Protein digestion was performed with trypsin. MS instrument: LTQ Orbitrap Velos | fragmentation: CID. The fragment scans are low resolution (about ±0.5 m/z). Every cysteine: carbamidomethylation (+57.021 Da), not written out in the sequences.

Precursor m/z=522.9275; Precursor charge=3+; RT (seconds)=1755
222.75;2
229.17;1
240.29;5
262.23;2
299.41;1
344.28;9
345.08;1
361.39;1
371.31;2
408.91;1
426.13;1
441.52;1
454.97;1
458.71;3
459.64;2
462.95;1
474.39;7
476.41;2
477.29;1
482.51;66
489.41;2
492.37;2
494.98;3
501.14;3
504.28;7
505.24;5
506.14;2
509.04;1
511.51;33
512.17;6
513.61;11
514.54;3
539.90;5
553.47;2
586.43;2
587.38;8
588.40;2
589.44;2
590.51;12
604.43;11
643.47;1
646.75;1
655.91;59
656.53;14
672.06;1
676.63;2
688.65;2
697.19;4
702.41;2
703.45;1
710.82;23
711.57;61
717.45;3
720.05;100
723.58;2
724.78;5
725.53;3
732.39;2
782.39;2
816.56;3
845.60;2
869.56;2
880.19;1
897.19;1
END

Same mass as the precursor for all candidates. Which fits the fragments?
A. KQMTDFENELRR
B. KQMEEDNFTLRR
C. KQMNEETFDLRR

Choose A, KQMTDFENELRR. The b and y ion matches total 13 for A, 7 for B and 6 for C.

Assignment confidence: confident
Interpreted peaks: {"344.28": "y5++", "482.51": "y7++", "539.90": "y8++", "587.38": "b5-NH3", "588.40": "b5-NH3 isotope", "590.51": "y9++", "604.43": "b5", "655.91": "y10++", "710.82": "y11-H2O++", "720.05": "y11++", "816.56": "y6"}